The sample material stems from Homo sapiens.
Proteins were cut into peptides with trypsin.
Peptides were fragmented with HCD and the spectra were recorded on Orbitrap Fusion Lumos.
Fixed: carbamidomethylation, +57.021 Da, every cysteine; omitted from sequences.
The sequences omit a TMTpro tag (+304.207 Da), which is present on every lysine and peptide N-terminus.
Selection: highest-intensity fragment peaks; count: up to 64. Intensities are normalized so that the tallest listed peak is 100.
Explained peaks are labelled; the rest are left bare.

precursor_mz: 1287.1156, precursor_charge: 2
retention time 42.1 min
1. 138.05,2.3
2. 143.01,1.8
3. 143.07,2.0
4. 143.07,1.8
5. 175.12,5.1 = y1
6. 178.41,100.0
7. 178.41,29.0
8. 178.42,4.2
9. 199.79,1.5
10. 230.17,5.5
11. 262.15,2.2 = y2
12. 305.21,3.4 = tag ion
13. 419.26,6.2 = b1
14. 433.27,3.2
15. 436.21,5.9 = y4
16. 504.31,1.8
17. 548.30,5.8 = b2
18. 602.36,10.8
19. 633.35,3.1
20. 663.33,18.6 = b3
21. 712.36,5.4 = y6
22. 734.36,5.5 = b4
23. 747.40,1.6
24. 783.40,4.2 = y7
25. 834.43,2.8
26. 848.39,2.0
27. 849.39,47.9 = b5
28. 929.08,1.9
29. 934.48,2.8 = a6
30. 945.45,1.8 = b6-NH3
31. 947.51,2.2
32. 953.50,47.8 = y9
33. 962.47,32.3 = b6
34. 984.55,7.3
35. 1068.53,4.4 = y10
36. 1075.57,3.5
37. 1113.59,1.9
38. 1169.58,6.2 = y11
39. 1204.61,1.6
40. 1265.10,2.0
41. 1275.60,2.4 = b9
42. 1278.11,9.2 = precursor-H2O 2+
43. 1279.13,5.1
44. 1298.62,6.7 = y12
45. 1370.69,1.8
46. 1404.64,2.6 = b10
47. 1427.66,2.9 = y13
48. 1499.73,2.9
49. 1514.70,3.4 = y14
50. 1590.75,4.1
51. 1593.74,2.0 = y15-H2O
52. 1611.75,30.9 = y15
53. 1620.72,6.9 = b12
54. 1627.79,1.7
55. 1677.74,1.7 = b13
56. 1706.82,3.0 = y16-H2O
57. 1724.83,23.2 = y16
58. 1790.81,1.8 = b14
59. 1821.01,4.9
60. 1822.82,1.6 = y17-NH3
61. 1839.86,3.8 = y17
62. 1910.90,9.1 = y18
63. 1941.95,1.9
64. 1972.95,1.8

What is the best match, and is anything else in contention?
NEDADLPSEETDGIAYISSSR, 0.99

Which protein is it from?
Protein kinase C zeta type (PRKCZ, Q05513), residues 199 to 219.

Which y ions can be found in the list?
y1, y2, y4, y6, y7, y9, y10, y11, y12, y13, y14, y15, y16, y17 and y18.